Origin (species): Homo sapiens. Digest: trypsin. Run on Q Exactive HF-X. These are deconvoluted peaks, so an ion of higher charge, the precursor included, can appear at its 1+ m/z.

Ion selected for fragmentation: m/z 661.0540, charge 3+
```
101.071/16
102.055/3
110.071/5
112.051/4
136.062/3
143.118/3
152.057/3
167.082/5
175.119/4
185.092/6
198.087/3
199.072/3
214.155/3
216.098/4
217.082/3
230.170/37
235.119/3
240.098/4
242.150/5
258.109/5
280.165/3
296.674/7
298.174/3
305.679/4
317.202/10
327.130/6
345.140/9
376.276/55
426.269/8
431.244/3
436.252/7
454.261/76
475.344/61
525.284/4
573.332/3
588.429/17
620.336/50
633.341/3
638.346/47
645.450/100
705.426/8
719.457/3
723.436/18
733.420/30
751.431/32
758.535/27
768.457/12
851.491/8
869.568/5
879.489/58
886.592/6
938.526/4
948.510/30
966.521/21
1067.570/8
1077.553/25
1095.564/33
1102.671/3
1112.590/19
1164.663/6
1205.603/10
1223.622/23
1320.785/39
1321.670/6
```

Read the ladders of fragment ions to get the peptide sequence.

The precursor appears at m/z 661.0540 with charge 3+; its neutral mass is 1980.140 Da.

y ladder from the C-terminus, baseline water + proton = 19.018:
y1 376.276: +357.258 = K(+229.16)
y2 475.344: +99.068 = V
y3 588.429: +113.085 = L/I
y4 645.450: +57.021 = G
y5 758.535: +113.085 = L/I
y6 886.592: +128.057 = Q
y8 1102.671: +216.079 = a gap consistent with D + T, or E + S
What is left from the last y ion to MH+: 878.48 = an unassigned stretch

Reading the b ions from the N-terminus, with a proton (1.007) as the start:
b1 317.202: +316.195 = S with the terminal +229.16
b2 454.261: +137.059 = H
b4 638.346: +184.085 = a gap consistent with P + S
b5 751.431: +113.085 = L/I
b6 879.489: +128.058 = Q
b7 966.521: +87.032 = S
b8 1095.564: +129.043 = E
b9 1223.622: +128.058 = Q

What the steps support is (+229.16)-SH[184.085 Da]LQSEQLGLVK(+229.16); they leave the rest open. Mass does not tell L from I, so L stands for either.

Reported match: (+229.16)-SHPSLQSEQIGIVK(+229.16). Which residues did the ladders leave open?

PS weighs 184.085, for the gap of 184.085.
Peptide mass: 1980.141 Da (calculated).

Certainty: very strong
Fragment assignments: 376.276 y(1), 475.344 y(2), 588.429 y(3), 645.450 y(4), 758.535 y(5), 886.592 y(6), 1102.671 y(8), 317.202 b(1), 454.261 b(2), 638.346 b(4), 751.431 b(5), 879.489 b(6), 966.521 b(7), 1095.564 b(8), 1223.622 b(9), 869.568 y(6)-NH3, 436.252 b(2)-H2O, 620.336 b(4)-H2O, 733.420 b(5)-H2O, 431.244 b(6)-H2O²⁺, 948.510 b(7)-H2O, 1077.553 b(8)-H2O, 1205.603 b(9)-H2O, 426.269 a(2), 723.436 a(5), 851.491 a(6), 938.526 a(7), 1067.570 a(8), 167.082 internal PS-H2O, 185.092 internal PS, 198.087 internal QS-H2O, 199.072 internal SE-H2O, 214.155 internal LQ-CO, 216.098 internal QS, 217.082 internal SE, 235.119 internal HP, 240.098 internal EQ-H2O, 242.150 internal LQ, 258.109 internal EQ, 280.165 internal PSL-H2O, 298.174 internal PSL, 327.130 internal QSE-H2O, 345.140 internal QSE, 101.071 Imm-Q, 102.055 Imm-E, 110.071 Imm-H, 230.170 tag ion